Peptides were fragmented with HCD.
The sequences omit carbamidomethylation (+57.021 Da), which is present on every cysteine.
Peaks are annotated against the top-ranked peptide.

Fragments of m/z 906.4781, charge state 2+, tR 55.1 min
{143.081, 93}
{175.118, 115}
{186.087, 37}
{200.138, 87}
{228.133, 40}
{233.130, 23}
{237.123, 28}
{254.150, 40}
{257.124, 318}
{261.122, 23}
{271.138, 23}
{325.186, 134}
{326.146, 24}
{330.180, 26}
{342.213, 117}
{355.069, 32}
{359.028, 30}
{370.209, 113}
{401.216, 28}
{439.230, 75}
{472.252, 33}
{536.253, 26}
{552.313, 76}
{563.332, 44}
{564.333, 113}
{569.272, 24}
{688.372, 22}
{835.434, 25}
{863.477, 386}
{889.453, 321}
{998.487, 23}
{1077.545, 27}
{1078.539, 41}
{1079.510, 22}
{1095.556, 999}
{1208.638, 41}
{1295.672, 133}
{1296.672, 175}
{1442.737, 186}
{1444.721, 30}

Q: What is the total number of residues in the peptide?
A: Its length is 16 residues.

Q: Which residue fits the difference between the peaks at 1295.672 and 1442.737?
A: The spacing of 147.065 matches phenylalanine (F), whose residue mass is 147.068.

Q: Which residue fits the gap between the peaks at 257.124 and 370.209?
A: That is a gap of 113.085, so it matches leucine or isoleucine (L/I) (residue mass 113.084).

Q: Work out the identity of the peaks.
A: 175.12 y1 | 688.37 y6 | 835.43 y7 | 1095.56 y9 | 1208.64 y10 | 1295.67 y11 | 1442.74 y12 | 143.08 b2 | 257.12 b3 | 370.21 b4 | 1077.55 y9-H2O | 342.21 a4 | 186.09 AN internal | 200.14 NI-CO internal | 228.13 NI internal | 233.13 PY-CO internal | 261.12 PY internal | 1296.67 y11 13C

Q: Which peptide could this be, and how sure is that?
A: AANIFSIPYFQQTGVR (high, 99%)

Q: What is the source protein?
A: Phosphoglucomutase-1 (PGM1, P36871), residues 314 to 329.

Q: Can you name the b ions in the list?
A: b2, b3 and b4.